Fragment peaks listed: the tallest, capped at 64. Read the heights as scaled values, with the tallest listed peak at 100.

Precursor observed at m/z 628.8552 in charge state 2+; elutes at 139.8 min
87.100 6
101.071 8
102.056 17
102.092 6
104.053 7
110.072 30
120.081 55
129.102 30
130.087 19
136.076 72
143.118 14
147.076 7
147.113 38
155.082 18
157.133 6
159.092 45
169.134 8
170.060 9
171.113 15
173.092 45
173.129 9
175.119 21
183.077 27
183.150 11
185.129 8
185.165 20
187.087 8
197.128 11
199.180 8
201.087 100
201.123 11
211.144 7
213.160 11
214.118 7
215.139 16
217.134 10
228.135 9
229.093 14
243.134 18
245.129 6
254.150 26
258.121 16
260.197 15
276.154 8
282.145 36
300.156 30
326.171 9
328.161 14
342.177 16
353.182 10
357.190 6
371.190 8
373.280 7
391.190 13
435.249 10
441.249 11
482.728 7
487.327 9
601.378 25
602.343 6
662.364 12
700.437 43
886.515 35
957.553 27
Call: EAVAWVNNLLK - firm
PTMs: none
Chemical formula: C58H93N15O16
Theoretical neutral mass: 1255.6925 Da
Mass error: +2.7 ppm
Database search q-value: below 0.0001
Protein's organism: Caenorhabditis elegans
Measured neutral mass: 1255.696 Da
Residues the ladder does not order: E1-A2, V6-N7
Fragment annotation: 102.056 -> a_1 | 129.102 -> y_1-18 | 130.087 -> y_1-17 | 143.118 -> int AV-28 | 147.113 -> y_1 | 159.092 -> Imm-W | 171.113 -> int AV | 173.092 -> a_2 | 183.077 -> b_2-18 | 201.087 -> b_2 | 214.118 -> int VN | 228.135 -> int NL | 229.093 -> int NN | 260.197 -> y_2 | 282.145 -> b_3-18 | 300.156 -> b_3 | 328.161 -> int VNN | 342.177 -> int NNL | 353.182 -> b_4-18 | 357.190 -> int VAW | 371.190 -> b_4 | 373.280 -> y_3 | 435.249 -> y_7-17^2+ | 441.249 -> int VNNL | 487.327 -> y_4 | 700.437 -> y_6 | 886.515 -> y_7 | 957.553 -> y_8

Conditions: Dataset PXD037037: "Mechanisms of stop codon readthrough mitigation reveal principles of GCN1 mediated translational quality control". Species in the dataset: Caenorhabditis elegans and Homo sapiens. The protease here was trypsin. Instrument used: Q Exactive HF. Fragmentation used: HCD.